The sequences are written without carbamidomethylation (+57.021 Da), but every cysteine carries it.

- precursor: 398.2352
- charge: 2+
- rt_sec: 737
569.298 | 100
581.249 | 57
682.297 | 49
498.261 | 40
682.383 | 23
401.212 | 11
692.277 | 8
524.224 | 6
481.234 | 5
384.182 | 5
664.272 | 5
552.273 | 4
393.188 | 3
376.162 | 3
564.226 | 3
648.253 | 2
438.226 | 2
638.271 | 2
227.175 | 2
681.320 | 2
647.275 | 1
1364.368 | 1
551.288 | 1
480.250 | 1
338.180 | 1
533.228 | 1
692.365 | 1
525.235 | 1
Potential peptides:
* ILAPPER (confidence 0.50)
* IIAPPER (confidence 0.50)
Precursor neutral mass: 794.456 Da
Peak assignments, taking the likeliest candidate: y3 (401.21), y4 (498.26), y5 (569.30), y6 (682.38), b2 (227.18), y3-NH3 (384.18), y4-H2O (480.25), y4-NH3 (481.23), y5-H2O (551.29), y5-NH3 (552.27)

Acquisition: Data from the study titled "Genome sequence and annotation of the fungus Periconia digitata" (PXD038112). The origin of the sample is Periconia digitata. Sample conditions: strain: Y3 (CNCM I-4278); material: mycelium. Enzyme: trypsin. Instrument of acquisition: timsTOF Pro.